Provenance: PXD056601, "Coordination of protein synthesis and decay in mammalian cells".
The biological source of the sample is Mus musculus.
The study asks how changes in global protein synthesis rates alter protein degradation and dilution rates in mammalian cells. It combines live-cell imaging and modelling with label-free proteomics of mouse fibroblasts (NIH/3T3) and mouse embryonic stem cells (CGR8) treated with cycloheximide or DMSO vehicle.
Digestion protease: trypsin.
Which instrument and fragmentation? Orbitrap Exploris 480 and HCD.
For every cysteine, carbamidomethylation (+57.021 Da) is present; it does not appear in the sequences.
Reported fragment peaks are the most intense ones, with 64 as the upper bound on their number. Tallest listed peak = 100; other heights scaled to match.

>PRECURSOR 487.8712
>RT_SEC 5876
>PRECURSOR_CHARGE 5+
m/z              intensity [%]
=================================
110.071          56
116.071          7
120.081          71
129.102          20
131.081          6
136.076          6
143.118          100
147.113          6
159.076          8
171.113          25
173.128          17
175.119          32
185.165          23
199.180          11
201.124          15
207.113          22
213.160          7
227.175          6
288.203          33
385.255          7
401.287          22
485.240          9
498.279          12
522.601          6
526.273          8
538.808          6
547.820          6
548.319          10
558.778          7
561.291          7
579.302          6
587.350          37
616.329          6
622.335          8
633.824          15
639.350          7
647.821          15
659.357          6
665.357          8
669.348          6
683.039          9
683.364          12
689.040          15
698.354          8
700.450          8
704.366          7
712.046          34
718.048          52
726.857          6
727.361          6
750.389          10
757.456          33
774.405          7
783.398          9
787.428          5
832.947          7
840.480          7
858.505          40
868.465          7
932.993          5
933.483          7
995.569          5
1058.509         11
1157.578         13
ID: AVLSAEKLRDEEVHTGLGELLR (99%)
Modified residues: none
Formula: C105H179N31O35
Calculated mass: 2434.3180 Da
Bond coverage: 13 of 21
Precursor neutral mass: 2434.320 Da
Peaks accounted for:
110.071: imm(H)
131.081: int SA-CO
143.118: a2
159.076: int SA
171.113: b2
173.128: int LS-CO
175.119: y1
185.165: int VL-CO
199.180: int LL-CO
201.124: int LS
213.160: int VL
227.175: int LL
288.203: y2
401.287: y3
498.279: y9++
538.808: y10-H2O++
547.820: y10++
579.302: b16+++
587.350: y5
665.357: y17+++
689.040: y18+++
718.048: y19+++
757.456: y7
858.505: y8
995.569: y9